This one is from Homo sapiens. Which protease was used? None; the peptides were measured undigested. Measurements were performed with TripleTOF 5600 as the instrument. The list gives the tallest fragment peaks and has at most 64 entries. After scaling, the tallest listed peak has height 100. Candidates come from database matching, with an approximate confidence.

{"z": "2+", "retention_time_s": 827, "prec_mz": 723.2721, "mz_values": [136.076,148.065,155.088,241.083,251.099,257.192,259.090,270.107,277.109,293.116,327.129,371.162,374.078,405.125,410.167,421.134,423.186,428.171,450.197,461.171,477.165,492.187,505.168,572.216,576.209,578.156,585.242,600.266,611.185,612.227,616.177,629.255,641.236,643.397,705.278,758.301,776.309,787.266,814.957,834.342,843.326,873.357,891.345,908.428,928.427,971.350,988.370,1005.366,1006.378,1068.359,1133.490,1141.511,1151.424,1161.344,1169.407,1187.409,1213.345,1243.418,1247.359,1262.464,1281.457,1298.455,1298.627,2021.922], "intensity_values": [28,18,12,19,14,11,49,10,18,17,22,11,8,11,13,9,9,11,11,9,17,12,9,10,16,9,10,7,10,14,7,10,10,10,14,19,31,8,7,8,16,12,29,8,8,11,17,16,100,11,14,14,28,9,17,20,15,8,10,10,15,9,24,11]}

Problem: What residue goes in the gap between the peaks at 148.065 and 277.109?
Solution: Difference 129.044, in line with glutamate (E) (residue mass 129.043).

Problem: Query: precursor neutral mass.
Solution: Result 1444.530 Da; calc: (m/z − 1.00728) × 2.

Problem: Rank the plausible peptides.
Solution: GPGDTSNFDDYEE
Reliability: 98%

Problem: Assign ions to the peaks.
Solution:
148.07 y1
277.11 y2
327.13 b4
428.17 b5
629.26 b7
776.31 b8
891.35 b9
1006.38 b10
1169.41 b11
1298.46 b12
259.09 y2-H2O
410.17 b5-H2O
612.23 b7-NH3
758.30 b8-H2O
873.36 b9-H2O
988.37 b10-H2O
1151.42 b11-H2O
1281.46 b12-NH3
270.11 int PGD
293.12 int YE
450.20 int TSNF
136.08 Y immonium

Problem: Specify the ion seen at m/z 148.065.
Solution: The m/z 148.065 peak is y1, meaning the last residue (E), charge 1+.

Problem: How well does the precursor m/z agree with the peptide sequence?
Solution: A theoretical m/z of 723.2706 puts the error at +2.1 ppm.